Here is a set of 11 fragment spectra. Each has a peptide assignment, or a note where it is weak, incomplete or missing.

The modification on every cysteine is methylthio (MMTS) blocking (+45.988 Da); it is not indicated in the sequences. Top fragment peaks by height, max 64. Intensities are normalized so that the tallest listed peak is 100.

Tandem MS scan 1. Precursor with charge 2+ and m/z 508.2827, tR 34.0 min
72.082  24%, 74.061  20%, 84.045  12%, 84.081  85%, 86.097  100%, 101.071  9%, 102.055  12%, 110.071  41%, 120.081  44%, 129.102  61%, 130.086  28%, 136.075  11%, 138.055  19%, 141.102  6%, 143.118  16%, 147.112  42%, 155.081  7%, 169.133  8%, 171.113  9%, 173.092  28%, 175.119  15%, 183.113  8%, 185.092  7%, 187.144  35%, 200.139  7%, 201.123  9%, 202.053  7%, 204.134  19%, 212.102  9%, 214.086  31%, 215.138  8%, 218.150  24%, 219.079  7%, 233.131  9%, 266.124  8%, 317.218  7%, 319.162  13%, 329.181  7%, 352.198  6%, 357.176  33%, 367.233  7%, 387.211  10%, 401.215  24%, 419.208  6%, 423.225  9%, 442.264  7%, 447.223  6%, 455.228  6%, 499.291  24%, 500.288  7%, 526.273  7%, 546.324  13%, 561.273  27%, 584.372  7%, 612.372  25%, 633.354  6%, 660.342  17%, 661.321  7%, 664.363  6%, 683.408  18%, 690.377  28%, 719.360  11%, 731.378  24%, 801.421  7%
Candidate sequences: {"TLHQIFEK": "probable, 95%"}
Molecular formula: C47H74N12O13
Calculated monoisotopic mass: 1014.5498 Da
Precursor error: +1.0 ppm
Cleavages seen: 4 of 7
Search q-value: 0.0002
Stretches of unproven order: T1-L2, Q4-I5, F6-E7
Ions assigned:
ion	m/z
y(1)	147.11
y(3)	423.23
y(5)	664.36
y(6)	801.42
y(6)++	401.22
b(2)	215.14
b(3)	352.20
y(1)-H2O	129.10
y(1)-NH3	130.09
a(1)	74.06
a(2)	187.14
internal HQIF	526.27
imm. E-H2O	84.05
imm. K-NH3	84.08
imm. L/I	86.10
imm. Q	101.07
imm. E	102.06
imm. H	110.07
imm. F	120.08

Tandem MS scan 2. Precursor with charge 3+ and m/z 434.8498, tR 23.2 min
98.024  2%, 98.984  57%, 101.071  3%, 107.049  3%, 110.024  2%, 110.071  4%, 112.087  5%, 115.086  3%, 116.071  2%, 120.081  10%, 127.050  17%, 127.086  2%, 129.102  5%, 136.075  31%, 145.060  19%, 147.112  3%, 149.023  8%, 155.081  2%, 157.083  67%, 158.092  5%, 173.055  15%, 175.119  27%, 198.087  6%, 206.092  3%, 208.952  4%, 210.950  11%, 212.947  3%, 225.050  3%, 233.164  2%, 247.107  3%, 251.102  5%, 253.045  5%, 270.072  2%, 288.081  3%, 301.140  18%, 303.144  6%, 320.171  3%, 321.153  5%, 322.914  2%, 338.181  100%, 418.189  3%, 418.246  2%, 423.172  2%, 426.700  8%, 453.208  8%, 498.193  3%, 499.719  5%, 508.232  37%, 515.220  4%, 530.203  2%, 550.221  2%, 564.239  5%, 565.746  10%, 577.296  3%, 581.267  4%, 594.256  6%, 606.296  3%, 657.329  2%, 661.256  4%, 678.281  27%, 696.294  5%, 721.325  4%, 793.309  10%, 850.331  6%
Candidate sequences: {"DGDYRDQDYR": "confident, 99%"}
Molecular formula: C53H75N17O22
Calculated monoisotopic mass: 1301.5273 Da
Precursor error: +0.2 ppm
Cleavages seen: 9 of 9
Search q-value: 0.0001
Stretches of unproven order: none
Ions assigned:
ion	m/z
y(1)	175.12
y(2)	338.18
y(3)	453.21
y(4)	581.27
y(5)	696.29
y(6)++	426.70
y(7)++	508.23
y(8)++	565.75
y(9)++	594.26
b(2)	173.06
b(3)	288.08
b(7)	850.33
y(1)-NH3	158.09
y(2)-H2O	320.17
y(2)-NH3	321.15
y(4)-NH3	564.24
y(5)-H2O	678.28
y(6)-NH3++	418.19
y(7)-NH3++	499.72
b(3)-H2O	270.07
a(2)	145.06
internal RDQD	515.22
internal DYRD	550.22
imm. Q	101.07
imm. R-NH3	112.09
imm. Y	136.08

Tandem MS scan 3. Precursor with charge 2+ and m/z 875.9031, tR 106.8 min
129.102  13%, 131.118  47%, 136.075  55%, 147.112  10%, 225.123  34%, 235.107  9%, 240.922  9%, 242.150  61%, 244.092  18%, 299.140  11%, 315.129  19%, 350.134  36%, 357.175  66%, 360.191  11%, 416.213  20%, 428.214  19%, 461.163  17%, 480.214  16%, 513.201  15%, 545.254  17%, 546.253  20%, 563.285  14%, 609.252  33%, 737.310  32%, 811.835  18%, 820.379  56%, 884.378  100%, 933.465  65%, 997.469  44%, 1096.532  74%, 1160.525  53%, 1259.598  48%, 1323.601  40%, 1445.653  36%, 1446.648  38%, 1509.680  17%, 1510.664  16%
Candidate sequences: {"LQDAYYIFQEM[Oxidation]ADK": "confident, 99%"}
Molecular formula: C79H115N17O26S
Calculated monoisotopic mass: 1749.7920 Da
Precursor error: -0.2 ppm
Cleavages seen: 10 of 13
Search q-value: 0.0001
Stretches of unproven order: L1-Q2, M11-D13
Ions assigned:
ion	m/z
y(1)	147.11
y(4)	480.21
y(5)	609.25
y(6)	737.31
y(7)	884.38
y(8)	997.47
y(9)	1160.53
y(10)	1323.60
b(2)	242.15
b(3)	357.18
b(4)	428.21
y(1)-H2O	129.10
y(4)-CH4SO	416.21
y(5)-CH4SO	545.25
y(7)-CH4SO	820.38
y(8)-CH4SO	933.47
y(9)-CH4SO	1096.53
y(10)-CH4SO	1259.60
y(12)-CH4SO	1445.65
b(2)-NH3	225.12
internal AY	235.11
internal QD	244.09
internal QDA	315.13
internal DAY	350.13
imm. Y	136.08
y(12)-CH4SO iso1	1446.65

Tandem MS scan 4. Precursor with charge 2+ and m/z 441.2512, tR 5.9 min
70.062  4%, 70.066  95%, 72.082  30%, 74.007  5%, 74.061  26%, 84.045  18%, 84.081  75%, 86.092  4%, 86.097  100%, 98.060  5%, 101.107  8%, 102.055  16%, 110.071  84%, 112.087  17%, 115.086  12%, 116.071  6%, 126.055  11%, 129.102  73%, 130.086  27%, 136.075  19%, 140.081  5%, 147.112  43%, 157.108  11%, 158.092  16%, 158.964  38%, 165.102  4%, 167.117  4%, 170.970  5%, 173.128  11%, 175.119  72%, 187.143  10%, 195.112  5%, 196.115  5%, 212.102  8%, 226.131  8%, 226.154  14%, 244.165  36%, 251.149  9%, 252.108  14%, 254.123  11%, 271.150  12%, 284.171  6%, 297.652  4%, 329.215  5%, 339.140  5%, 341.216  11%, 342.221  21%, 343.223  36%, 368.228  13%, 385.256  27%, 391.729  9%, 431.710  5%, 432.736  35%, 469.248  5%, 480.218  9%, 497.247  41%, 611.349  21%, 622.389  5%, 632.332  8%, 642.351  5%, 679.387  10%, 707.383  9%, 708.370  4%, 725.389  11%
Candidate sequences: {"RNPEPLR": "confident, 99%"}
Molecular formula: C37H64N14O11
Calculated monoisotopic mass: 880.4879 Da
Precursor error: -0.1 ppm
Cleavages seen: 5 of 6
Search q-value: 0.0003
Stretches of unproven order: P3-E4
Ions assigned:
ion	m/z
y(1)	175.12
y(3)	385.26
y(5)	611.35
y(6)	725.39
b(2)	271.15
b(4)	497.25
b(5)++	297.65
b(6)	707.38
y(1)-H2O	157.11
y(1)-NH3	158.09
y(3)-NH3	368.23
y(6)-NH3	708.37
b(2)-NH3	254.12
b(4)-NH3	480.22
a(4)	469.25
a(6)	679.39
prec-NH3++	432.74
imm. P	70.07
imm. E-H2O	84.05
imm. L/I	86.10
imm. E	102.06
imm. R-NH3	112.09

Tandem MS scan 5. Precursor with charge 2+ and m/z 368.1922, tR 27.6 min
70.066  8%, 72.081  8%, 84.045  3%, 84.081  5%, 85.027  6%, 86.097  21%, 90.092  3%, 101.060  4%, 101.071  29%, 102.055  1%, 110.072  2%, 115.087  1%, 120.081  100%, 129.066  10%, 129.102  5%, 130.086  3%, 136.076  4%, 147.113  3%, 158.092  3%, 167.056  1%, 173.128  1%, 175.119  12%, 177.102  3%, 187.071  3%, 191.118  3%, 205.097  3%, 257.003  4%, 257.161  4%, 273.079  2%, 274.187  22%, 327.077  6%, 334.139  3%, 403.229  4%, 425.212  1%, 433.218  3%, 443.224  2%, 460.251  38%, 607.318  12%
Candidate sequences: {"GAFGEVR": "confident, 99%"}
Molecular formula: C32H50N10O10
Calculated monoisotopic mass: 734.3711 Da
Precursor error: -1.8 ppm
Cleavages seen: 5 of 6
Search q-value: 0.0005
Stretches of unproven order: G1-A2
Ions assigned:
ion	m/z
y(1)	175.12
y(2)	274.19
y(3)	403.23
y(4)	460.25
y(5)	607.32
b(2)	129.07
y(1)-NH3	158.09
y(2)-NH3	257.16
y(4)-NH3	443.22
a(2)	101.07
internal FG-CO	177.10
internal GE	187.07
internal FG	205.10
internal FGE	334.14
imm. V	72.08
imm. E-H2O	84.05
imm. E	102.06
imm. F	120.08

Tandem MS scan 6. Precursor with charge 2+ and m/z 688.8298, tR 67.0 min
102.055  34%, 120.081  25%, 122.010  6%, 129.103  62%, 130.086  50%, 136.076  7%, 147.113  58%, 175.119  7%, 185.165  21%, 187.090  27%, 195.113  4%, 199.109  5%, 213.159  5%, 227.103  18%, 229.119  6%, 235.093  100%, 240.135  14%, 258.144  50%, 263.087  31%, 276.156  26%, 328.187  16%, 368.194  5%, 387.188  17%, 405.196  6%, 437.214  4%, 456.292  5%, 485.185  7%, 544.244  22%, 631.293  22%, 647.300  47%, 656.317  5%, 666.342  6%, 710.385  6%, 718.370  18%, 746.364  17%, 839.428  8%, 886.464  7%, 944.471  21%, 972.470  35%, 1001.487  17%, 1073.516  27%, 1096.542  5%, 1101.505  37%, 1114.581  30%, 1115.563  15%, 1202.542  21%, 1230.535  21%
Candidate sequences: {"CLLDRVPEEEK": "confident, 99%"}
Molecular formula: C57H97N15O20S2
Calculated monoisotopic mass: 1375.6476 Da
Precursor error: -1.8 ppm
Cleavages seen: 8 of 10
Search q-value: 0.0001
Stretches of unproven order: C1-L2, P7-E8
Ions assigned:
ion	m/z
y(1)	147.11
y(2)	276.16
y(3)	405.20
y(5)	631.29
y(7)	886.46
y(8)	1001.49
y(9)	1114.58
b(2)	263.09
b(5)	647.30
b(6)	746.36
b(8)	972.47
b(9)	1101.51
b(10)	1230.54
y(1)-H2O	129.10
y(1)-NH3	130.09
y(2)-H2O	258.14
y(3)-H2O	387.19
y(9)-H2O	1096.54
a(1)	122.01
a(2)	235.09
a(6)	718.37
a(8)	944.47
a(9)	1073.52
internal PE-CO	199.11
internal PE	227.10
internal LD	229.12
internal PEEE	485.19
imm. E	102.06

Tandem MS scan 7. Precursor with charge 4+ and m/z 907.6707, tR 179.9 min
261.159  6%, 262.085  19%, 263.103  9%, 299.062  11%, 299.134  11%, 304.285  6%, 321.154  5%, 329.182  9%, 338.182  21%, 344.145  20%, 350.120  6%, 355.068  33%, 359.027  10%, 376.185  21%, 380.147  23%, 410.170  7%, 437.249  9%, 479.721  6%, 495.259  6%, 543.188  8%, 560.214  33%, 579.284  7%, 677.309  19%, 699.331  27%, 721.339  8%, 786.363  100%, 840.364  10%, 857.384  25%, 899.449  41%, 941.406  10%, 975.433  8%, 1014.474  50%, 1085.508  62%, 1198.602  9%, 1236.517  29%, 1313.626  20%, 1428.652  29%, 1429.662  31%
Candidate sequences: {"M[Oxidation]NPNSPSITYDISQLFDFIDDLADLSCLVYR": "probable, 90%"}
Molecular formula: C160H243N37O53S3
Calculated monoisotopic mass: 3626.6619 Da
Precursor error: -2.3 ppm
Cleavages seen: 14 of 30
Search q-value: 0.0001
Stretches of unproven order: M1-N2, P3-S5, P6-I8, T9-D11, I12-I19, C27-L28, Y30-R31
Ions assigned:
ion	m/z
y(2)	338.18
y(3)	437.25
y(5)	699.33
y(6)	786.36
y(7)	899.45
y(8)	1014.47
y(9)	1085.51
y(10)	1198.60
y(11)	1313.63
y(12)	1428.65
b(2)	262.09
b(5)	560.21
b(8)	857.38
b(11)	1236.52
y(2)-NH3	321.15
b(5)-NH3	543.19
b(8)-NH3	840.36
b(9)-NH3	941.41
internal LF	261.16
internal FD	263.10
internal PNS	299.13
internal ISQ	329.18
internal IDD	344.15
internal LSC	350.12
internal LFD	376.19
internal TYD	380.15
internal FDF	410.17
internal PSITYD	677.31
y(12) iso1	1429.66

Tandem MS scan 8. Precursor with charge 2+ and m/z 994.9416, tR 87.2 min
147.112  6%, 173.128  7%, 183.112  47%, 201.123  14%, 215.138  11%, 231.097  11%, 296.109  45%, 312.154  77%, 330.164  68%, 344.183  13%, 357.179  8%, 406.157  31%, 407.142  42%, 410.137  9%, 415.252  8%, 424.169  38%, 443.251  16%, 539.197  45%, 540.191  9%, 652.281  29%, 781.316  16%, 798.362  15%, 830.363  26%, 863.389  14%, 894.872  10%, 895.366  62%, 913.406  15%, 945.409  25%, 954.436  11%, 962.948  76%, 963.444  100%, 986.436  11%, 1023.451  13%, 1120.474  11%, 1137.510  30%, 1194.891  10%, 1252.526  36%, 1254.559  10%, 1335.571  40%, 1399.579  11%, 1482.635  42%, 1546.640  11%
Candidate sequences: {"VTELFM[Oxidation]DNKNELDQCK": "confident, 99%"}
Molecular formula: C82H133N21O30S3
Calculated monoisotopic mass: 1987.8689 Da
Precursor error: -0.1 ppm
Cleavages seen: 15 of 15
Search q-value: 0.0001
Stretches of unproven order: none
Ions assigned:
ion	m/z
y(1)	147.11
y(2)	296.11
y(3)	424.17
y(4)	539.20
y(5)	652.28
y(6)	781.32
y(7)	895.37
y(8)	1023.45
y(9)	1137.51
y(10)	1252.53
y(11)	1399.58
y(12)	1546.64
y(13)++	830.36
y(14)++	894.87
y(15)++	945.41
b(2)	201.12
b(3)	330.16
b(4)	443.25
y(3)-H2O	406.16
y(3)-NH3	407.14
y(9)-NH3	1120.47
y(11)-CH4SO	1335.57
y(12)-CH4SO	1482.64
y(13)-CH4SO++	798.36
y(15)-CH4SO++	913.41
b(2)-H2O	183.11
b(3)-H2O	312.15
a(2)	173.13
prec-CH4SO++	962.95
prec-NH3++	986.44
internal TE	231.10
internal TEL	344.18
internal NEL	357.18
internal FM[Oxidation]D	410.14
prec-CH4SO++ iso1	963.44

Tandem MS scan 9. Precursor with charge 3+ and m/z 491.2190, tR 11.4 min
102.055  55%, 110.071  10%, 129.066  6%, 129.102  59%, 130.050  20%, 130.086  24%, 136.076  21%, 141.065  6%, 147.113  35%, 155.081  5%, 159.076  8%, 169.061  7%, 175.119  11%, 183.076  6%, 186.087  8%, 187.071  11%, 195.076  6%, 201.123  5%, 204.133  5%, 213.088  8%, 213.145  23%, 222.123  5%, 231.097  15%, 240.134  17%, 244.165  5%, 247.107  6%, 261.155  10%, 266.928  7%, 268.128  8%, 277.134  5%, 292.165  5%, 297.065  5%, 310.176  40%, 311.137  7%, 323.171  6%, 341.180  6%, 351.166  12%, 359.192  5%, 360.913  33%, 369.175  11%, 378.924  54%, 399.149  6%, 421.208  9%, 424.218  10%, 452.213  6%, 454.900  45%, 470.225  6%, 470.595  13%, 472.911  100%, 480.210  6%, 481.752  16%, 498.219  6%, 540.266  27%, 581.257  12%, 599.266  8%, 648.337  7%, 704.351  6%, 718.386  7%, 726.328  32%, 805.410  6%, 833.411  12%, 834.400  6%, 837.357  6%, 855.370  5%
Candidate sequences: {"EKEETEGETEYK": "probable, 90%"}
Molecular formula: C61H94N14O28
Calculated monoisotopic mass: 1470.6362 Da
Precursor error: -0.7 ppm
Cleavages seen: 5 of 11
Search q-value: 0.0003
Stretches of unproven order: E1-T5, G7-E8, T9-E10
Ions assigned:
ion	m/z
y(1)	147.11
y(2)	310.18
y(4)	540.27
y(6)	726.33
y(7)	855.37
y(1)-H2O	129.10
y(1)-NH3	130.09
y(2)-H2O	292.17
y(3)-H2O	421.21
y(7)-H2O	837.36
b(2)-H2O	240.13
b(3)-H2O	369.18
b(4)-H2O	498.22
b(5)-H2O	599.27
a(1)	102.06
a(3)	359.19
imm. Y	136.08

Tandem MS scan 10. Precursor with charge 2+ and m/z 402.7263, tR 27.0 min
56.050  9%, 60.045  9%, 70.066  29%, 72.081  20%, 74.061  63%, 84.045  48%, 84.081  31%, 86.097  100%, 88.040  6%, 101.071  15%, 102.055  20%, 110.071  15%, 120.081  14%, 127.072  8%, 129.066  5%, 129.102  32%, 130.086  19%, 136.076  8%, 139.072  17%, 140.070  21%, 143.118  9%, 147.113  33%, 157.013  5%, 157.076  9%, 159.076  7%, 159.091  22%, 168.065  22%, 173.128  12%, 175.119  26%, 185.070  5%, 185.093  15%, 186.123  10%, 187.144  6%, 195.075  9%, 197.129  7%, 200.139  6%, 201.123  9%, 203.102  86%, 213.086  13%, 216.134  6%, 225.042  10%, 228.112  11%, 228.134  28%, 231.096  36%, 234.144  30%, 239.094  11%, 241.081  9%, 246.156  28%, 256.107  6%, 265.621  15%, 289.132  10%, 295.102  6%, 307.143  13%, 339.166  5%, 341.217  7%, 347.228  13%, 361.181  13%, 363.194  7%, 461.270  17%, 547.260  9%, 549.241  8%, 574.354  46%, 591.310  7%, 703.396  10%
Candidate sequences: {"TELNLSK": "confident, 99%"}
Molecular formula: C34H61N9O13
Calculated monoisotopic mass: 803.4389 Da
Precursor error: -1.0 ppm
Cleavages seen: 6 of 6
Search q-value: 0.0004
Stretches of unproven order: none
Ions assigned:
ion	m/z
y(1)	147.11
y(2)	234.14
y(3)	347.23
y(4)	461.27
y(5)	574.35
y(6)	703.40
b(2)	231.10
y(1)-H2O	129.10
y(1)-NH3	130.09
y(2)-H2O	216.13
b(2)-H2O	213.09
a(1)	74.06
a(2)	203.10
internal LS-CO	173.13
internal LN-CO	200.14
internal LS	201.12
internal LN	228.13
internal LNL	341.22
imm. S	60.05
imm. E-H2O	84.05
imm. K-NH3	84.08
imm. L/I	86.10
imm. E	102.06

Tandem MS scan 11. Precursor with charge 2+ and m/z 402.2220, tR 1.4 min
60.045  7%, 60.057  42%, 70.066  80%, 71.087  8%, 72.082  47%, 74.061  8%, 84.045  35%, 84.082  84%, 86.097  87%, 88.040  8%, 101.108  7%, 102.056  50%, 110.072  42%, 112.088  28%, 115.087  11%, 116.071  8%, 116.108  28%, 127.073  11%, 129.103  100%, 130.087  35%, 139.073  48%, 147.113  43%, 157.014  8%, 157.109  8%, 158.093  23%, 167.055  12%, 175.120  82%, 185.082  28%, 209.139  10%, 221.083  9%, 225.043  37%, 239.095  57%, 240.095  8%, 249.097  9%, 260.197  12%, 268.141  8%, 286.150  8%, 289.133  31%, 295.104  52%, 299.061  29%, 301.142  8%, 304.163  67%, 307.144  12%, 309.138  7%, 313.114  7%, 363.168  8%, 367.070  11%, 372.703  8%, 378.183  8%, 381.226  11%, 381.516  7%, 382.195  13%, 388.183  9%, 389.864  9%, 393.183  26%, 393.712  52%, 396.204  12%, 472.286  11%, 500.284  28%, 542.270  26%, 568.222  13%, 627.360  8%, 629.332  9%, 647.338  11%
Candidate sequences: {"KNIGSER": "possible, 50%", "none of these": "possible, 50%"}
Ions assigned:
ion	m/z
y(1)	175.12
y(2)	304.16
b(5)	500.28
b(6)	629.33
y(1)-H2O	157.11
y(1)-NH3	158.09
y(2)-H2O	286.15
a(1)	101.11
a(5)	472.29
prec-NH3++	393.71
imm. S	60.05
imm. E-H2O	84.05
imm. K-NH3	84.08
imm. L/I	86.10
imm. E	102.06
imm. R-NH3	112.09

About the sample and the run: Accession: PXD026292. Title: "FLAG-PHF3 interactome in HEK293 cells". The analysed material came from Homo sapiens. Sample conditions: strain: HEK293T; material: cells (anti-FLAG immunoprecipitate); treatment: empty vector control; time: 48 h after transfection; extract: glycine eluate, trypsin digest. Digestion enzyme: trypsin. Note that the data were acquired on Q Exactive with HCD fragmentation.